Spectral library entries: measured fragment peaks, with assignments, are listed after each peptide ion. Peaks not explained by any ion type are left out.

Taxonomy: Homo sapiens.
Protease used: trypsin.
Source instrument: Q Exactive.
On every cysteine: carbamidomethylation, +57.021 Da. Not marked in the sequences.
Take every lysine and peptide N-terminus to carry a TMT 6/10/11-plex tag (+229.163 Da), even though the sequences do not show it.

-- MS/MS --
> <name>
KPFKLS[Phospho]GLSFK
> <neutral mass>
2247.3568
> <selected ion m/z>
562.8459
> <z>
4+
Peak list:
120.080(17) (imm F); 230.169(100) (intact tag); 294.217(21) (b1++);
376.274(31) (y1+); 396.938(4) (b4+++); 523.343(14) (y2+);
538.351(26) (p-H3PO4++++); 538.601(34) (p-H3PO4++++ iso1); 559.430(5) (a1+);
587.426(11) (b1+); 602.388(4) (PFK internal); 610.374(17) (y3+);
660.425(4) (y8-H3PO4++); 723.463(5) (y4+); 780.475(7) (y5+);
782.483(16) (y10-H3PO4++); 849.500(6) (y6-H3PO4+); 962.582(6) (y7-H3PO4+)
Estimated probability: 99%

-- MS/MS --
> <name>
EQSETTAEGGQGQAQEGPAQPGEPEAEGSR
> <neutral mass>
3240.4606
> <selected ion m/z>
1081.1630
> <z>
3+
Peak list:
141.102(6) (PA-CO internal); 155.081(23) (GP internal); 158.092(7) (y1-NH3+);
169.060(7) (EG-H2O internal); 169.097(14) (PA internal); 175.118(22) (y1+);
186.087(18) (GQ internal); 187.071(7) (EG internal); 200.103(12) (QA internal);
201.086(9) (AE internal); 209.091(6) (EP-H2O internal); 226.118(12) (QP internal);
227.102(15) (EP internal); 230.170(9) (intact tag); 240.098(7) (QE-H2O internal);
243.108(6) (GGQ internal); 257.124(6) (GQA internal); 258.107(7) (QE internal);
266.113(13) (EGP-H2O internal); 284.124(15) (EGP internal); 297.155(20) (PAQ internal);
298.139(18) (PEA internal); 319.171(31) (y3+); 331.217(5) (a1+);
354.175(6) (GPAQ internal); 359.213(13) (b1+); 427.181(9) (EPEA internal);
448.213(7) (y4+); 487.270(15) (b2+); 519.252(21) (y5+);
675.353(10) (a4+); 703.346(28) (b4+); 745.346(67) (y7+);
804.392(12) (b5+); 887.433(9) (b6-H2O+); 905.440(27) (b6+);
976.473(17) (b7+); 1028.461(100) (y10+); 1105.518(29) (b8+);
1139.498(8) (y11-NH3+); 1162.538(10) (b9+); 1381.633(13) (y14+)
Estimated probability: 99%

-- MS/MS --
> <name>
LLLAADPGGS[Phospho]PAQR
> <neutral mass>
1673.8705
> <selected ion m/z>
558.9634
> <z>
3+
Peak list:
115.086(5) (AA-CO internal); 143.081(8) (AA internal); 155.081(17) (PG internal);
175.118(28) (y1+); 212.102(5) (PGG internal); 230.169(100) (intact tag);
258.107(6) (AAD internal); 286.150(8) (y2-NH3+); 299.157(6) (y6-H3PO4++);
303.176(5) (y2+); 315.258(28) (a1+); 343.253(66) (b1+);
374.214(7) (y3+); 376.194(23) (y8-H3PO4++); 425.184(8) (y8++);
428.344(11) (a2+); 454.239(10) (y4-NH3+); 456.336(98) (b2+);
471.266(69) (y4+); 540.287(9) (y5-H3PO4+); 541.425(11) (a3+);
569.420(94) (b3+); 597.307(21) (y6-H3PO4+); 640.457(68) (b4+);
654.328(72) (y7-H3PO4+); 711.492(13) (b5+); 751.381(51) (y8-H3PO4+);
752.305(8) (y7+); 826.519(26) (b6+)
Estimated probability: 99%